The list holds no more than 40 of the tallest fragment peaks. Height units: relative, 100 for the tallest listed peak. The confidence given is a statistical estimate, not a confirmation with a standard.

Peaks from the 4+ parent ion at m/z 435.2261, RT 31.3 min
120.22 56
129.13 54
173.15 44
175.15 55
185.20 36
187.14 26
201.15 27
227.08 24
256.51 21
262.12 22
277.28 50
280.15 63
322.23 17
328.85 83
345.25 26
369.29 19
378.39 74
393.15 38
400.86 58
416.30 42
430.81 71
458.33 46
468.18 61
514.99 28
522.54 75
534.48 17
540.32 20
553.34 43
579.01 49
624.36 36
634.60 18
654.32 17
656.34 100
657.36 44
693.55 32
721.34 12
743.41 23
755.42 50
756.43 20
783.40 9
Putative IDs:
1. AAHIFNESLVCHQIR: near certain
Elemental formula: C76H120N24O21S; Calculated mass: 1736.8781 Da; Precursor error: -1.6 ppm; Bonds covered: 10 of 14; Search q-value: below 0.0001; Source protein: Unconventional myosin-Ib (Myo1b, P46735); Taxon: Mus musculus
Matched peaks:
120.22 56 F immonium
129.13 54 n/a
173.15 44 n/a
175.15 55 y1
185.20 36 n/a
187.14 26 n/a
201.15 27 n/a
227.08 24 n/a
256.51 21 n/a
262.12 22 b3-H2O
277.28 50 y4^2
280.15 63 b3
322.23 17 n/a
328.85 83 y5^2
345.25 26 n/a
369.29 19 n/a
378.39 74 y6^2
393.15 38 b4
400.86 58 n/a
416.30 42 y3
430.81 71 precursor-H2O^4
458.33 46 n/a
468.18 61 n/a
514.99 28 n/a
522.54 75 n/a
534.48 17 n/a
540.32 20 b5
553.34 43 y4
579.01 49 n/a
624.36 36 n/a
634.60 18 n/a
654.32 17 b6
656.34 100 y5
657.36 44 y5 iso1
693.55 32 n/a
721.34 12 y12-NH3^2 or y12-H2O^2
743.41 23 n/a
755.42 50 y6
756.43 20 y6 iso1
783.40 9 b7

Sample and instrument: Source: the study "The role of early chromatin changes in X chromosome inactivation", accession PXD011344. In terms of species, the sample is from Mus musculus. The sample: strain: TX1072 female embryonic stem cell line or derived clone; material: embryonic stem cell nuclear extract; extract: anti-FLAG immunoprecipitation, on-bead digest. Digested with trypsin. Acquisition details: instrument Orbitrap Fusion, fragmentation HCD. Fragment m/z values are accurate only to about 0.5.